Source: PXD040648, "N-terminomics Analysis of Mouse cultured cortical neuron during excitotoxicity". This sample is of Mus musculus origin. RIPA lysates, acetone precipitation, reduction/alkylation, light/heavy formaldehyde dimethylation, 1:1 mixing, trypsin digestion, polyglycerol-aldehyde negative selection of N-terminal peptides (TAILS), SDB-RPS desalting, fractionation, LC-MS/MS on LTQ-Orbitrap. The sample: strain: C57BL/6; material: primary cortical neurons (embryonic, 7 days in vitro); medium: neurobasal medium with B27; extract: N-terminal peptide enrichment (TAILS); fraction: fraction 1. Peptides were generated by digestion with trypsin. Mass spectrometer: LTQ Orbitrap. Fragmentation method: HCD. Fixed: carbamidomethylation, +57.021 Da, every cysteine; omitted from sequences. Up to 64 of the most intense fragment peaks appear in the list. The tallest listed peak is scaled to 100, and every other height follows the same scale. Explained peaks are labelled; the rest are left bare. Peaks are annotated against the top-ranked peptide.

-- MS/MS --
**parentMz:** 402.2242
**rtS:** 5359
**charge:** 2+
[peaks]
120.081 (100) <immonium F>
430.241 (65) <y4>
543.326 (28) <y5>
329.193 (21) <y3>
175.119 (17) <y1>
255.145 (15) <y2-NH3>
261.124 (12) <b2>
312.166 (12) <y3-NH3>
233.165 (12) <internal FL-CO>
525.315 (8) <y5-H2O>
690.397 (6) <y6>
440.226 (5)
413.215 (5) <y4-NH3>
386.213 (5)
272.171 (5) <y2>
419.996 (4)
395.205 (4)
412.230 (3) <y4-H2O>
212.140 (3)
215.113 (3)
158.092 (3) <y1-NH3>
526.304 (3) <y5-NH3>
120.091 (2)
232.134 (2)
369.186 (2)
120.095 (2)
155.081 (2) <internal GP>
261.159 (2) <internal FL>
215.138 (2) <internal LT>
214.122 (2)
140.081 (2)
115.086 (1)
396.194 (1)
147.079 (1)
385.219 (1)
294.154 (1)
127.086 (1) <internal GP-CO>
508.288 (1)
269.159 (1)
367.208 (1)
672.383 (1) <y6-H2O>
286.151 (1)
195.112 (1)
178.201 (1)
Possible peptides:
1. (+42.01)-AFLTGPR	almost certain
Modified residues: acetylation on the N-terminus | Monoisotopic mass: 802.4337 Da | Precursor mass error: +0.1 ppm | Intensity explained: 86% | Backbone bonds with an ion: 6 of 6 | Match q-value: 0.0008 | From protein: Progestin and adipoQ receptor family member 4 (Paqr4, Q9JJE4) | Location: 2-8 | Protein's organism: Mus musculus | Measured neutral mass: 802.434 Da